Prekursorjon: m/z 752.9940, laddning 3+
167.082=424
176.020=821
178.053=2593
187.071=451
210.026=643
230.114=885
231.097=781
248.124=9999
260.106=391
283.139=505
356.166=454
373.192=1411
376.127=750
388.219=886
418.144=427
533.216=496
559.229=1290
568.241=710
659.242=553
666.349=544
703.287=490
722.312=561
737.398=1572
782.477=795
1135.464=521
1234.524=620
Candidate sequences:
* QMLC[Carbamidomethyl]TC[Carbamidomethyl]LGNGVSC[Carbamidomethyl]QETAVTQ (prob. 90%)
Modifications: carbamidomethylation on C4, carbamidomethylation on C6 and carbamidomethylation on C13
Cleavages seen: 6 of 19
Organism: Homo sapiens
Measured neutral mass: 2255.960 Da
Annotated peaks:
248.124	y(2)
260.106	b(2)
373.192	b(3)
533.216	b(4)
1135.464	b(10)
1234.524	b(11)
230.114	y(2)-H2O
231.097	y(2)-NH3
356.166	b(3)-NH3
376.127	int(SC[Carbamidomethyl]Q)

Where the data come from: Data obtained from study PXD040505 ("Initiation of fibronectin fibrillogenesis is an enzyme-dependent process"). The biological material was derived from Homo sapiens. enzyme=trypsin. Method used for fragmentation: HCD.